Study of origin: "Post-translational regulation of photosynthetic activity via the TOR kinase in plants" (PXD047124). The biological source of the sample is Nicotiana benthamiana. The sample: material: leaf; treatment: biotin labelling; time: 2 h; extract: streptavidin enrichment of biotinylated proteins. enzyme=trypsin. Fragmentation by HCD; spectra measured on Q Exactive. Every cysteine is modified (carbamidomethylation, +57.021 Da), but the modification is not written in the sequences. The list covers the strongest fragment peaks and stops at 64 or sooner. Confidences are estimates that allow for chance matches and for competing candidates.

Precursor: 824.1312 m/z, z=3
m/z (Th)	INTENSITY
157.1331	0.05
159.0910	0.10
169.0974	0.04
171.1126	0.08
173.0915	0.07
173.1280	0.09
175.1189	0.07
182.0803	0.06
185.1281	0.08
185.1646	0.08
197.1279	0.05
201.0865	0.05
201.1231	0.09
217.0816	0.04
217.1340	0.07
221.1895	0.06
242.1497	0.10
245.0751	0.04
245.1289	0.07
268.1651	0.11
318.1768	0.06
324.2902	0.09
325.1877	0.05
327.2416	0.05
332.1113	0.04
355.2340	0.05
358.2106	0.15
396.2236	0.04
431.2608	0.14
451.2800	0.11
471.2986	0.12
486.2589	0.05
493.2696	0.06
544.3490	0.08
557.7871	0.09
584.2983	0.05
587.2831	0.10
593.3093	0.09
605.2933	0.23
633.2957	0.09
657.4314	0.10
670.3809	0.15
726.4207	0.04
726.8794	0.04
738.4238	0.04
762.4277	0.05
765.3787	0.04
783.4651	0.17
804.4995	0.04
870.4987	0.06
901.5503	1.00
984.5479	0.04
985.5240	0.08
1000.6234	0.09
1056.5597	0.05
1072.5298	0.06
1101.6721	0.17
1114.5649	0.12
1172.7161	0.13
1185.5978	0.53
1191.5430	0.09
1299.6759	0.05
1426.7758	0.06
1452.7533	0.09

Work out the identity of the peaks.
int(AL-CO) = 157.1331, int(LG) = 171.1126, int(AT) = 173.0915, int(LS-CO) = 173.1280, int(AL) = 185.1281, int(VP) = 197.1279, int(EA) = 201.0865, int(LS) = 201.1231, int(PF-CO) = 217.1340, int(PF) = 245.1289, y3 = 318.1768, int(SDE) = 332.1113, y4 = 431.2608, y8++ = 451.2800, int(PFLI) = 471.2986, b4 = 486.2589, b9++ = 493.2696, y5 = 544.3490, b10++ = 557.7871, b11-H2O++ = 584.2983, b11++ = 593.3093, y6 = 657.4314, b6 = 670.3809, b14-H2O++ = 726.8794, y21+++ = 738.4238, b7 = 783.4651, y7 = 804.4995, b8 = 870.4987, y8 = 901.5503, y19-NH3++ = 984.5479, b9 = 985.5240, y9 = 1000.6234, y10 = 1101.6721, b10 = 1114.5649, y11 = 1172.7161, b11 = 1185.5978, b14-H2O = 1452.7533

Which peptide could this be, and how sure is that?
1. KELDALLSDEALATVPFLILGNK (prob. 99%)